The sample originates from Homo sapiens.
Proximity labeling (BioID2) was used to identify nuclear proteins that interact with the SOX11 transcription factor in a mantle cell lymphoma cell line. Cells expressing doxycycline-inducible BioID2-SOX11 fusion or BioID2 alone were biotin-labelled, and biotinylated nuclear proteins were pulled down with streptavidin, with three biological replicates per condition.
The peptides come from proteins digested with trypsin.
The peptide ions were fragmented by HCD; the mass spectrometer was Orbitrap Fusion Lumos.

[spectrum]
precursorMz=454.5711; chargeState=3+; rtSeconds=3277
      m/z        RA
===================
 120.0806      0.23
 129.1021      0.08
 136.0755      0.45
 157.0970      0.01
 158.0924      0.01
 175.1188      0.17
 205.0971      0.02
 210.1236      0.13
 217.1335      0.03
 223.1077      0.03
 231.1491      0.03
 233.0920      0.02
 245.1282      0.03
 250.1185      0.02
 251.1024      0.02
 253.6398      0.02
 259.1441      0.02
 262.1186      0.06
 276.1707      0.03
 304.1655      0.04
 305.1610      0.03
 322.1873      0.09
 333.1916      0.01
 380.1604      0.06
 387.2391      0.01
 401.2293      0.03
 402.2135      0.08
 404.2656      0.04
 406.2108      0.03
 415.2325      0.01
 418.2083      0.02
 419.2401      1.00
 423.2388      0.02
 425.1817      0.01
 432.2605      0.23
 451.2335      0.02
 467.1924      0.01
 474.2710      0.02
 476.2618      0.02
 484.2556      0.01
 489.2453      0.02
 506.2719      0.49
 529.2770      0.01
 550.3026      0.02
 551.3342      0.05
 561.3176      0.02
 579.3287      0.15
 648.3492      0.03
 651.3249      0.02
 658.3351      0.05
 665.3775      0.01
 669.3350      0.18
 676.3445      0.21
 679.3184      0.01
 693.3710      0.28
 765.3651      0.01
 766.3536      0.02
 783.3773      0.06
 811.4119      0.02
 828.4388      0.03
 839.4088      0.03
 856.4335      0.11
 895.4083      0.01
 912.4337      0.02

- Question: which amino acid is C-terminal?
  Arginine (R)

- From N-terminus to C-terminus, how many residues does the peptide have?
  A total of 11 residues.

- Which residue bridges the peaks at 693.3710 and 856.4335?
  A residue mass of 163.0633, that of tyrosine (Y), matches the observed gap of 163.0625.

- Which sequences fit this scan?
  KFGVFNYSPFR
Reliability: confident

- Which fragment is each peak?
  175.1188 → y1
322.1873 → y2
419.2401 → y3
210.1236 → y3^2
506.2719 → y4
253.6398 → y4^2
669.3350 → y5
783.3773 → y6
276.1707 → b2
333.1916 → b3
432.2605 → b4
579.3287 → b5
693.3710 → b6
856.4335 → b7
158.0924 → y1-NH3
305.1610 → y2-NH3
401.2293 → y3-H2O
402.2135 → y3-NH3
489.2453 → y4-NH3
245.1282 → y4-NH3^2
651.3249 → y5-H2O
765.3651 → y6-H2O
766.3536 → y6-NH3
912.4337 → y7-H2O
259.1441 → b2-NH3
415.2325 → b4-NH3
561.3176 → b5-H2O
676.3445 → b6-NH3
839.4088 → b7-NH3
404.2656 → a4
551.3342 → a5
665.3775 → a6
828.4388 → a7
129.1021 → int GV-CO
157.0970 → int GV
205.0971 → int FG
223.1077 → int YS-CO
233.0920 → int YS-H2O
251.1024 → int YS
262.1186 → int FN
304.1655 → int FGV
418.2083 → int GVFN
425.1817 → int FNY
451.2335 → int FGVF
120.0806 → immonium F
136.0755 → immonium Y

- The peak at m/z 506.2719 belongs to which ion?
  m/z 506.2719 corresponds to y4, i.e. the last 4 residues (SPFR), charge 1+.

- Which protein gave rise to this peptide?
  MYND-type zinc finger-containing chromatin reader ZMYND8 (ZMYND8, Q9ULU4), residues 356 to 366.